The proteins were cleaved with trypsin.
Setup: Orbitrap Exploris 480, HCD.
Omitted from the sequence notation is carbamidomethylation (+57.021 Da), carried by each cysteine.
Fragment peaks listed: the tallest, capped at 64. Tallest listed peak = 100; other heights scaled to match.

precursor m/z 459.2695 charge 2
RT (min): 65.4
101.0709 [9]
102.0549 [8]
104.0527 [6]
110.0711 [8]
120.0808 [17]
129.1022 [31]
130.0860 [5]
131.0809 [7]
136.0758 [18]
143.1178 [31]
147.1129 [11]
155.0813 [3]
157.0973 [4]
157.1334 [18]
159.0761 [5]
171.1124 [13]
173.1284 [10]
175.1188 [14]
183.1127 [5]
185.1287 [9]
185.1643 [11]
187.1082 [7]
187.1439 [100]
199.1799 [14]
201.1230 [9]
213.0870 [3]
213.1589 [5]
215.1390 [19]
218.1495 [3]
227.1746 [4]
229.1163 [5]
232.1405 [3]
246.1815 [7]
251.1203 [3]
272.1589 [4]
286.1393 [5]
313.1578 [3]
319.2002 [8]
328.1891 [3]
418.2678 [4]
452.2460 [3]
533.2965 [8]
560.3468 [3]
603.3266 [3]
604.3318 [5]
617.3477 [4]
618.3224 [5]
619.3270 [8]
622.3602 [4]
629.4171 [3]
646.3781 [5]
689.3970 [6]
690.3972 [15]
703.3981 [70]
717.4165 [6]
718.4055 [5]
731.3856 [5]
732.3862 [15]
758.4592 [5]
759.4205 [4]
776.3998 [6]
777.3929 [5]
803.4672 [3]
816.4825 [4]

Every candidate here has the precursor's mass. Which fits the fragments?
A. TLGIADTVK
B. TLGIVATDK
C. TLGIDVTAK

C, that is, TLGIDVTAK.

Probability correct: 0.99
What each peak is:
ion	m/z
a2	187.1439
y7	703.3981
y1-H2O	129.1022
b2	215.1390
y1	147.1129
y2-NH3	201.1230
y5	533.2965
y3	319.2002
y6	646.3781
internal-GID	286.1393
y1-NH3	130.0860
y4	418.2678
b3	272.1589
y8	816.4825
y2	218.1495
internal-IDV	328.1891